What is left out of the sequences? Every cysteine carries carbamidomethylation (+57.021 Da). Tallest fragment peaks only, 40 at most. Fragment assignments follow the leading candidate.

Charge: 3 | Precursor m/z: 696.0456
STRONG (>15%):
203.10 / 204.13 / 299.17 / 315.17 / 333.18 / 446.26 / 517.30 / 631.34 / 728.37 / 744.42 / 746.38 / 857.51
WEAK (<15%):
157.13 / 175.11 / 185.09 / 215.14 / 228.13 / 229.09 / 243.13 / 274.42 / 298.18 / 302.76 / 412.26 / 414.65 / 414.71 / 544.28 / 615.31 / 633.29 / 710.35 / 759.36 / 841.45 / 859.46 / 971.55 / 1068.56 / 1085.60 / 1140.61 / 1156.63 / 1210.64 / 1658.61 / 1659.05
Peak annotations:
y2 204.13
y3 333.18
y4 446.26
y5 517.30
y6 631.34
y7 744.42
y8 857.51
y9 971.55
y10 1085.60
y11 1156.63
b2 203.10
b6 633.29
b7 746.38
b8 859.46
y3-H2O 315.17
y10-NH3 1068.56
y12-NH3 1210.64
b2-H2O 185.09
b3-H2O 298.18
b7-H2O 728.37
b8-H2O 841.45
a2 175.11
internal TI 215.14
internal NI 228.13
internal NN 229.09
internal IE 243.13
internal LNA 299.17
internal ILNA 412.26
Suggested sequence: TTIEMGLLAANNILNAIEGK
Assignment confidence: high, 99%
Other candidates: none
Calculated mass: 2085.1140 Da | Precursor error: +0.5 ppm | From protein: Glyoxylate reductase/hydroxypyruvate reductase (CCG31673, Q9VII9) | Taxon: Drosophila melanogaster | Neutral mass: 2085.115 Da

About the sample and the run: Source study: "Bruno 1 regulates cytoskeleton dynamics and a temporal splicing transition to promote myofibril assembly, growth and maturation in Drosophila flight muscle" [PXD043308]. Species sampled: Drosophila melanogaster. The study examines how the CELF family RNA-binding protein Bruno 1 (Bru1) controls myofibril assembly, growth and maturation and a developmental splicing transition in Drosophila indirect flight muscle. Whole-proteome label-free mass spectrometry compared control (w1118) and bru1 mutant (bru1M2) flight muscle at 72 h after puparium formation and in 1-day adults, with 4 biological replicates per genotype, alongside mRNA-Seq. Sample details: material: flight muscle. Protease used: trypsin. Precursors were fragmented using HCD; instrument: Q Exactive HF.